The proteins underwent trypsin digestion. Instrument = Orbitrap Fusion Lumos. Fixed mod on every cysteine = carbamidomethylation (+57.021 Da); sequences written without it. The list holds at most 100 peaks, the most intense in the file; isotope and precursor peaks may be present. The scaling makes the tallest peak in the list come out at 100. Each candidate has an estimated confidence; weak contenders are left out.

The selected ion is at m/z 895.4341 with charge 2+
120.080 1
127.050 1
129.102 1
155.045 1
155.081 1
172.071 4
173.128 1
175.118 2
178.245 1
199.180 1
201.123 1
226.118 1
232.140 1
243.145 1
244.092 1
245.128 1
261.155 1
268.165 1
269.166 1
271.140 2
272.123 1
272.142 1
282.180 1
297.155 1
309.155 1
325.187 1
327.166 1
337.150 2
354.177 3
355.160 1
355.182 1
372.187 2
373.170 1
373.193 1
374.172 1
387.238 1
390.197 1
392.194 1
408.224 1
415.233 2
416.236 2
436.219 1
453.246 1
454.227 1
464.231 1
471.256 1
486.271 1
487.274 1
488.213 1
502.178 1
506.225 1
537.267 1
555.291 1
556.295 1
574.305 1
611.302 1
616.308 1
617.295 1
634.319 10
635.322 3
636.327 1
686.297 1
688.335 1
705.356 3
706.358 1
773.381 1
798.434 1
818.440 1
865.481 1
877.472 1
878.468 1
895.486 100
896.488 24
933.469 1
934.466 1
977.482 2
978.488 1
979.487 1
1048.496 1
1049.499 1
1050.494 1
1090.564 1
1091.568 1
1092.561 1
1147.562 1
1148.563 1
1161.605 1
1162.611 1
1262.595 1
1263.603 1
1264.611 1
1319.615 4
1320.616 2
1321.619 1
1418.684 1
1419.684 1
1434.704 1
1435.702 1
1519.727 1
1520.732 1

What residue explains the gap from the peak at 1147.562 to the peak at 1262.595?
The gap comes to 115.033. The residue that fits is aspartate (D), residue mass 115.027.

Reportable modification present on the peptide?
Yes, list deamidation on N9.

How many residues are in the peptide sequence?
17 amino acid residues.

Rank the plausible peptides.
{"GNVTVGDVN(deam)DIAPFENK": "99%"}

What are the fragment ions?
120.080 → F immonium
129.102 → y1-H2O
155.045 → b2-NH3
172.071 → b2
173.128 → int. VT-CO
201.123 → int. VT
243.145 → a3
244.092 → int. EN
245.128 → int. PF
261.155 → y2
271.140 → b3
272.123 → int. VGD
272.142 → b3 isotope
282.180 → int. IAP
354.177 → b4-H2O
355.160 → b4-NH3
355.182 → b4-H2O isotope
372.187 → b4
373.170 → y3-NH3
373.193 → b4 isotope
374.172 → int. PFE
390.197 → y3
453.246 → b5-H2O
454.227 → b5-NH3
471.256 → b5
488.213 → int. PFEN
537.267 → y4
616.308 → y5-H2O
617.295 → y5-NH3
634.319 → y5
635.322 → y5 isotope
636.327 → y5 2nd isotope
688.335 → y6-NH3
705.356 → y6
706.358 → y6 isotope
818.440 → y7
933.469 → y8
934.466 → y8 isotope
1048.496 → y9
1049.499 → y9 isotope
1050.494 → y9 2nd isotope
1147.562 → y10
1148.563 → y10 isotope
1262.595 → y11
1263.603 → y11 isotope
1264.611 → y11 2nd isotope
1319.615 → y12
1320.616 → y12 isotope
1321.619 → y12 2nd isotope
1418.684 → y13
1419.684 → y13 isotope
1519.727 → y14
1520.732 → y14 isotope

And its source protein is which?
5'-Nucleotidase C-terminal domain-containing protein (CTM59_11910, A0A2M8TIY4), residues 122 to 138 (shared; other genes: 13).

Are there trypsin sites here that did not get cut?
There are none.